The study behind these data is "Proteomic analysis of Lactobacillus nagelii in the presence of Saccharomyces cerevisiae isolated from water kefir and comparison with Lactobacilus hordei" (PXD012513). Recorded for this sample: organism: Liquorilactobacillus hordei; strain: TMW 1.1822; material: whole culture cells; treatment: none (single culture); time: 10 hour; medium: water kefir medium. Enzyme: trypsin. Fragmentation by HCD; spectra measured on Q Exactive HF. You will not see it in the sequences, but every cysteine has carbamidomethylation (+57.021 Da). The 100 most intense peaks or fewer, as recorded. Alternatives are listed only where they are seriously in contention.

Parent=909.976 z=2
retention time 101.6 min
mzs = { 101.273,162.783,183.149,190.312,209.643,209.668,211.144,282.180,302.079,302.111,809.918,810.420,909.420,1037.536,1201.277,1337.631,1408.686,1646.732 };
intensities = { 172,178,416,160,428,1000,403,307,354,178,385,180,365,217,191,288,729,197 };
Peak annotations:
1037.536: y(8)
1337.631: y(11) +GNE
1408.686: y(12) +A
809.918: y(14)(2+) +PI
282.180: internal PIA
810.420: y(14)(2+) isotope
Candidates, best first:
1. SLPIAGNELENVYLMR (90%)
Theoretical neutral mass: 1817.9346 Da
Bonds covered: 4 of 15
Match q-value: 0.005
Observed mass: 1817.937 Da